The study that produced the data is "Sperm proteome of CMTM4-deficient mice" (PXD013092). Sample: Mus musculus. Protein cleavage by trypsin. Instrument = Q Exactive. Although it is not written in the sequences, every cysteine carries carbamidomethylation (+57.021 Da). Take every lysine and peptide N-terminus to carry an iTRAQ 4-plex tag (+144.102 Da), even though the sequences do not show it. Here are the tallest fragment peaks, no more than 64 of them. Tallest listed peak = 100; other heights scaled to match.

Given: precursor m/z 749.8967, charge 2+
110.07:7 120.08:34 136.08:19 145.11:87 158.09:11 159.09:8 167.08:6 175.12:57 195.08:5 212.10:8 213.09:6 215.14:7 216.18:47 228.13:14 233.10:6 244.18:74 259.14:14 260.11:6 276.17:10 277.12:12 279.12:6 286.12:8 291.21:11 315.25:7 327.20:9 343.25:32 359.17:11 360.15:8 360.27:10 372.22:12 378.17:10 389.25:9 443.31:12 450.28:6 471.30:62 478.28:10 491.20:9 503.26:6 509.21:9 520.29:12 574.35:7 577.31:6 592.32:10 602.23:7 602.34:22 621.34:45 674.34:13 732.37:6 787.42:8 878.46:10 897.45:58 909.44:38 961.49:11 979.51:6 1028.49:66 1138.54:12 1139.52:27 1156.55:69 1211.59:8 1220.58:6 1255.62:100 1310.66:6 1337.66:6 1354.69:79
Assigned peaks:
175.12  y1+ +R
276.17  y2+ +T
389.25  y3+ +L
520.29  y4+ +M
621.34  y5+ +T
897.45  y7+ +FE
1028.49  y8+ +M
1156.55  y9+ +Q
1255.62  y10+ +V
244.18  b1+ +V
343.25  b2+ +V
471.30  b3+ +Q
602.34  b4+ +M
878.46  b6+ +FE
979.51  b7+ +T
158.09  y1-NH3+
259.14  y2-NH3+
372.22  y3-NH3+
503.26  y4-NH3+
732.37  y6-H2O+
1138.54  y9-H2O+
1139.52  y9-NH3+
961.49  b7-H2O+
216.18  a1+
315.25  a2+
443.31  a3+
574.35  a4+
215.14  internal LT
228.13  internal VQ
233.10  internal TM
260.11  internal QM
277.12  internal FE
279.12  internal MF
359.17  internal VQM
360.15  internal FET-H2O
378.17  internal FET
509.21  internal MFET
120.08  imm. F
145.11  cleaved tag
Proposed sequence: VVQMFETMLTR
Confidence: confident, 99%
Elemental formula: C63[13C]3H111N16[15N]O18S2 | Theoretical neutral mass: 1497.7805 Da | Precursor error: -1.1 ppm | Share of listed intensity explained: 77% | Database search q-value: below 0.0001 | Species: Mus musculus | Neutral mass: 1497.779 Da